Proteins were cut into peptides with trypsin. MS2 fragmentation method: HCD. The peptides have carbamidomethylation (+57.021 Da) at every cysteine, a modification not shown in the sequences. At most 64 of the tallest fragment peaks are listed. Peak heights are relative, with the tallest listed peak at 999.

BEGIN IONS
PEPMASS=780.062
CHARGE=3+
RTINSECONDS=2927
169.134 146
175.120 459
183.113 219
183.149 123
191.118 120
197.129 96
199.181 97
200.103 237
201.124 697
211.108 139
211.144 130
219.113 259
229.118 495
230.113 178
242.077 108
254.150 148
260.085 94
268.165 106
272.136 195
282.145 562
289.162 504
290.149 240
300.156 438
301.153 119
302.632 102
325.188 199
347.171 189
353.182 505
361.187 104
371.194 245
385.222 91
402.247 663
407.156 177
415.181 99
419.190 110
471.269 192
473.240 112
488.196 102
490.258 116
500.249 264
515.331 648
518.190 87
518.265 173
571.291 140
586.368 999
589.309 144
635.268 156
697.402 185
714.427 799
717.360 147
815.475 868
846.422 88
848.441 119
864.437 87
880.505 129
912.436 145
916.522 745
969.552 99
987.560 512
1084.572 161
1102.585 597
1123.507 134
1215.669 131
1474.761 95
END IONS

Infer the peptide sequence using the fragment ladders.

Precursor neutral mass is 2337.164 Da (m/z 780.062, charge state 3+).

y fragments, read from the C-terminus, starting with one water and one proton (19.018):
y1 175.120: +156.102 = R
y2 289.162: +114.042 = N
y3 402.247: +113.085 = L/I
y4 515.331: +113.084 = L/I
y5 586.368: +71.037 = A
y6 714.427: +128.059 = Q
y7 815.475: +101.048 = T
y8 916.522: +101.047 = T
y9 987.560: +71.038 = A
y10 1102.585: +115.025 = D
y11 1215.669: +113.084 = L/I
y(n) 1474.761: +259.092 = possibly C(+57.02) + V, or M + Q
From the final y ion to the full peptide (MH+): 863.41 = a gap of unknown composition

Beginning at a proton (1.007), read the b ions from the N-terminus:
b2 229.118: +228.111 = possibly D + L/I, or E + V, or M + P
b3 300.156: +71.038 = A
b4 371.194: +71.038 = A
b5 518.265: +147.071 = F
b7 717.360: +199.095 = possibly A + Q
b(n) 1123.507: +406.147 = a gap of unknown composition

Across the two ladders, b 717.360 to the complement of y 1474.761: 147.06 = F

So far the sequence reads <228.111>AAF<199.095>F<259.092>LDATTQALLNR, with masses in place of the unread parts. I and L are not distinguished.

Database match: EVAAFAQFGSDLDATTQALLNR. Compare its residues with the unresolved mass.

EV accounts for the 228.111 gap (calc. 228.111).
AQ accounts for the 199.095 gap (calc. 199.096).
GSD accounts for the 259.092 gap (calc. 259.080).
The whole peptide comes to 2337.160 Da, against 2337.164 measured.

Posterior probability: 0.99
Peak annotations:
- y1, 175.12
- internal AF-CO, 191.12
- internal AQ, 200.10
- a2, 201.12
- b2-H2O, 211.11
- internal AF, 219.11
- b2, 229.12
- internal TQ, 230.11
- y2-NH3, 272.14
- b3-H2O, 282.15
- y2, 289.16
- internal AAF, 290.15
- b3, 300.16
- internal TQA, 301.15
- internal FAQ, 347.17
- b4-H2O, 353.18
- internal AAFA, 361.19
- b4, 371.19
- y3-NH3, 385.22
- y3, 402.25
- internal FGSD, 407.16
- internal DLDA, 415.18
- b5-H2O, 500.25
- y4, 515.33
- b5, 518.27
- b6-H2O, 571.29
- y5, 586.37
- y6-NH3, 697.40
- y6, 714.43
- b7, 717.36
- y7, 815.48
- b8-H2O, 846.42
- y8, 916.52
- y9-H2O, 969.55
- y9, 987.56
- y10-H2O, 1084.57
- y10, 1102.59
- b11, 1123.51
- y11, 1215.67
- y14, 1474.76